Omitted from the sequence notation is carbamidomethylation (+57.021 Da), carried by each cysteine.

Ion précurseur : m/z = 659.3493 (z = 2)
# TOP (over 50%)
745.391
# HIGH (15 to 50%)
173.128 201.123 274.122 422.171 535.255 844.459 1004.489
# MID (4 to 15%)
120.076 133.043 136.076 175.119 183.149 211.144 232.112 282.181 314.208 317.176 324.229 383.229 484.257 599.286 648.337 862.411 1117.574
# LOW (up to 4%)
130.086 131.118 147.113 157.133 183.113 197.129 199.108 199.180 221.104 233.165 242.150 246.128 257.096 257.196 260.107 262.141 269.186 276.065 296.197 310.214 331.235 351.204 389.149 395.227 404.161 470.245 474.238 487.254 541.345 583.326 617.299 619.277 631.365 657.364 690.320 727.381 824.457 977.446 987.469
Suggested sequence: SLLCVPIICDK (confidence 99%)
Mods: only the fixed ones
Chemical formula: C57H100N14O17S2
Precursor error: +0.6 ppm
Explained intensity: 79%
Bonds covered: 9 of 10
Protein match: Phosphodiesterase (g.31097, A0A1B6GPX3)
Location: 386-396
Measured neutral mass: 1316.684 Da
Residues whose order the peaks leave open: S1-L2
Fragment matches:
* 130.086 = y1-NH3+
* 133.043 = Imm-C(cam)
* 147.113 = y1+
* 173.128 = a2+
* 183.113 = b2-H2O+
* 183.149 = int. PI-CO
* 197.129 = int. VP
* 201.123 = b2+
* 211.144 = int. PI
* 232.112 = int. CV-CO
* 246.128 = int. LC-CO
* 260.107 = int. CV
* 262.141 = y2+
* 274.122 = int. LC
* 276.065 = int. CD
* 296.197 = b3-H2O+
* 310.214 = int. VPI
* 314.208 = b3+
* 324.229 = int. PII
* 389.149 = int. ICD
* 404.161 = y3-H2O+
* 422.171 = y3+
* 470.245 = int. LCVP
* 474.238 = b4+
* 484.257 = int. PIIC
* 535.255 = y4+
* 599.286 = int. PIICD
* 648.337 = y5+
* 727.381 = y6-H2O+
* 745.391 = y6+
* 844.459 = y7+
* 987.469 = y8-NH3+
* 1004.489 = y8+
* 1117.574 = y9+

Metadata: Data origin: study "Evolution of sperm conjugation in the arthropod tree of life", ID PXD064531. Sample details: organism: Cuerna striata; material: spermatostyles (pooled from several males); extract: SDS-PAGE gel slice, in-gel tryptic digest; fraction: gel slice 2. Proteins were digested with trypsin. MS used: Orbitrap Fusion Lumos.